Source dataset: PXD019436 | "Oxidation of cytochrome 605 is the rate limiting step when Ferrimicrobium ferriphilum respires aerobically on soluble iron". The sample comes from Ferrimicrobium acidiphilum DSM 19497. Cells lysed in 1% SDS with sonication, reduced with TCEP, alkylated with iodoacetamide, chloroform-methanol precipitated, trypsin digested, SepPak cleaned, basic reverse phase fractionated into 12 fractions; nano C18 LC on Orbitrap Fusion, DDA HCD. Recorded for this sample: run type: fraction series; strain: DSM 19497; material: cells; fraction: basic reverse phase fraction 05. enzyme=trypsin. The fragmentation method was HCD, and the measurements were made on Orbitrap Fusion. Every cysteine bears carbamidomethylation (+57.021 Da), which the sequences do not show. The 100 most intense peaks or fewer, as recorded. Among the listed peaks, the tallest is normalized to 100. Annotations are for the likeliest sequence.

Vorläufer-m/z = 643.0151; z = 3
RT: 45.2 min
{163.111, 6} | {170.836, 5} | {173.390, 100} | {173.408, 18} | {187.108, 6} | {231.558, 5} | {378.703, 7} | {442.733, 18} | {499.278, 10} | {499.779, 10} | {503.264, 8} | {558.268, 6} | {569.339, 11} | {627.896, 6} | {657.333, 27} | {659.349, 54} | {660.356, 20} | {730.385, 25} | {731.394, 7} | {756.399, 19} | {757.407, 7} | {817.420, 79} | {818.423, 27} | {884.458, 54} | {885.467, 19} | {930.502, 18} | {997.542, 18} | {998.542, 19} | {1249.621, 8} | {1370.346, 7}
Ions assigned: 503.264 is y4 | 659.349 is y6 +GV | 730.385 is y7 +A | 817.420 is y8 +S | 930.502 is y9 +L | 558.268 is b5 | 657.333 is b6 +V | 756.399 is b7 +V | 884.458 is b8 +Q | 997.542 is b9 +I | 660.356 is y6 isotope | 731.394 is y7 isotope | 757.407 is b7 isotope | 818.423 is y8 isotope | 885.467 is b8 isotope | 998.542 is b9 isotope
Candidate: M(+15.99)PALEVVQILSAGVDNVR
Match probability: 98%
Elemental formula: C83H143N23O27S
Error: -0.5 ppm
Bonds covered: 9 of 17
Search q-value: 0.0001
Source protein: Hydroxypyruvate reductase (FEAC_28300, A0A0D8FQ46)
Taxon: Ferrimicrobium acidiphilum
Neutral mass: 1926.023 Da
Order taken from the database: M1-E5, G13-V14, D15-R18